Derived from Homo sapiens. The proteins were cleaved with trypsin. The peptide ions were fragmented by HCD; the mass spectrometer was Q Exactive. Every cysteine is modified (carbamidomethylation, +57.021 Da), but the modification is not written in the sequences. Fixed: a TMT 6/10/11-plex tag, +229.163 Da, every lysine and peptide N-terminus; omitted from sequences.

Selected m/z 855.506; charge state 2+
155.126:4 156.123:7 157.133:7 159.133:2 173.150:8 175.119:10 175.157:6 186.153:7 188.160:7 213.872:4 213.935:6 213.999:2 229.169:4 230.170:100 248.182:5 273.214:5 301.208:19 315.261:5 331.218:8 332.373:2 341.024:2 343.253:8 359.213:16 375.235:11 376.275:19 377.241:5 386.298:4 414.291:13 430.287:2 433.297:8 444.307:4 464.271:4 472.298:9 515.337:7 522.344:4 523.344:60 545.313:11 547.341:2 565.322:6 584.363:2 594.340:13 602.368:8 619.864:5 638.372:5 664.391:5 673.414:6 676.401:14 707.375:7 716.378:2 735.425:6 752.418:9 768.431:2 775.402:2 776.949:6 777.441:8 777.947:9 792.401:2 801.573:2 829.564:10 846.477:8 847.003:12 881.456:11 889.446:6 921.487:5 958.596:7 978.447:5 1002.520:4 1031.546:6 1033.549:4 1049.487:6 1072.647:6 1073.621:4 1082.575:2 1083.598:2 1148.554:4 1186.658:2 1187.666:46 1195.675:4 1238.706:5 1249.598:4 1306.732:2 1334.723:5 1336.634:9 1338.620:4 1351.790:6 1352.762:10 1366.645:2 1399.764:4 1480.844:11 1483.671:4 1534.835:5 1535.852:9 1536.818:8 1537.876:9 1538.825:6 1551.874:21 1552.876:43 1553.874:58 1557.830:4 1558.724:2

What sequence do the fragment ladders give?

Neutral precursor mass: 1708.997 Da, from m/z 855.506 at charge 2+.

y ions read from the C-terminal end; the starting point is water plus a proton (19.018):
y1 376.275: +357.257 = K(+229.16)
y2 523.344: +147.069 = F
y3 638.372: +115.028 = D
y4 752.418: +114.046 = N
y5 881.456: +129.038 = E
y6 1238.706: +357.250 = K(+229.16)
y7 1351.790: +113.084 = L/I
From the last y ion to the whole peptide (MH+): 358.21 = E with the terminal +229.16

b series, reading in from the N-terminus, initial value a proton (1.007):
b1 359.213: +358.206 = E with the terminal +229.16
b2 472.298: +113.085 = L/I
b3 829.564: +357.266 = K(+229.16)
b4 958.596: +129.032 = E
b5 1072.647: +114.051 = N
b6 1187.666: +115.019 = D
b7 1334.723: +147.057 = F
Subtract the last b ion from the whole peptide (MH+, less water): 357.27 = K(+229.16)

Spectrum assigned to EIKENDFK (calc. 1708.997 Da). Caveat: nothing in these steps tells L from I.

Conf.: 99%
Peaks accounted for: 230.170 intact tag | 331.218 a1 | 359.213 b1 | 376.275 y1 | 444.307 a2 | 472.298 b2 | 523.344 y2 | 594.340 b6 2+ | 619.864 y6 2+ | 638.372 y3 | 676.401 y7 2+ | 716.378 int(KEND) | 752.418 y4 | 801.573 a3 | 829.564 b3 | 847.003 p-NH3 2+ | 881.456 y5 | 958.596 b4 | 1072.647 b5 | 1187.666 b6 | 1238.706 y6 | 1306.732 a7 | 1334.723 b7 | 1351.790 y7